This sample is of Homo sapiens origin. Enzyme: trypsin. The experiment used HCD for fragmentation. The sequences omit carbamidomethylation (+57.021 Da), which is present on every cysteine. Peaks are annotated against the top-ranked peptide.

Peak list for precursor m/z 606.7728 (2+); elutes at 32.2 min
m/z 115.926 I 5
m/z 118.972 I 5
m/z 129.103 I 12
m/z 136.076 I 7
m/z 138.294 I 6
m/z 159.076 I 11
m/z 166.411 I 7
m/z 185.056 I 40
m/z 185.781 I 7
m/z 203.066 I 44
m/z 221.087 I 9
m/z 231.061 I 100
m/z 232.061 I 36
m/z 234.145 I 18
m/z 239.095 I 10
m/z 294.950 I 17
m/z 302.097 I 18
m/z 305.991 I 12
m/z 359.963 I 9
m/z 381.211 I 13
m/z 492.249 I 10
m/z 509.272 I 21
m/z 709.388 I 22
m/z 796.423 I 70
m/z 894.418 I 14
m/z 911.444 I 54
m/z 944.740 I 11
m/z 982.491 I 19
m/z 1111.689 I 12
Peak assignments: 129.103 -> y1-H2O, 203.066 -> a2, 231.061 -> b2, 234.145 -> y2, 302.097 -> b3, 381.211 -> y3, 492.249 -> y4-NH3, 509.272 -> y4, 709.388 -> y6, 796.423 -> y7, 894.418 -> y8-NH3, 911.444 -> y8, 982.491 -> y9
Possible identities:
  DDADSSIQFSK (firm)
PTMs: none | Chemical formula: C50H77N13O22 | Monoisotopic mass: 1211.5306 Da | Mass error: +0.4 ppm | Matched intensity: 67% | Bonds covered: 7 of 10 | Protein match: Sprouty-related, EVH1 domain-containing protein 1 (SPRED1, Q7Z699) | Residues: 274-284 | Measured neutral mass: 1211.531 Da